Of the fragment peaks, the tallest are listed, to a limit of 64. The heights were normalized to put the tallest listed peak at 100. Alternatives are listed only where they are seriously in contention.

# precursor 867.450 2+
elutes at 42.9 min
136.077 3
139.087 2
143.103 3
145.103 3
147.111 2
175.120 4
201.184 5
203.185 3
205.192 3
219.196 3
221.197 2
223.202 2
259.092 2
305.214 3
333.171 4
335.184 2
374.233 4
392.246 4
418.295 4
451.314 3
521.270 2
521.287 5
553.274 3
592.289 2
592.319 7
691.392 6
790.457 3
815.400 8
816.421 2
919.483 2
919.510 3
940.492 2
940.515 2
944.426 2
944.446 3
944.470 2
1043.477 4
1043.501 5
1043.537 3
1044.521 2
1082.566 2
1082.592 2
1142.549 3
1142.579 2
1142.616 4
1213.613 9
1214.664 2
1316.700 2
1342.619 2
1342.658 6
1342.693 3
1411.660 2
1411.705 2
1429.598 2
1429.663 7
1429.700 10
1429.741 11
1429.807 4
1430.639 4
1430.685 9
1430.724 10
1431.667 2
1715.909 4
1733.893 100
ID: [iTRAQ8plex]-SEAVVEYVFSGSR, probability 0.99
Mods: an iTRAQ 8-plex tag on the N-terminus
Observed mass: 1732.885 Da
Interpreted peaks:
mz,ion
136.077,imm. Y
175.120,y1
305.214,intact tag
392.246,b1
521.287,b2
553.274,y5
592.319,b3
691.392,b4
790.457,b5
815.400,y7
919.510,b6
944.446,y8
1043.501,y9
1082.566,b7
1142.579,y10
1213.613,y11
1342.658,y12
1733.893,precursor

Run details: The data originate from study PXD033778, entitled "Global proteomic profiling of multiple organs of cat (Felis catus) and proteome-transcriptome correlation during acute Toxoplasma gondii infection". Species of origin: Felis catus. The sample: time: 7 days post-infection. The enzyme used for digestion was trypsin. Instrument: TripleTOF 5600.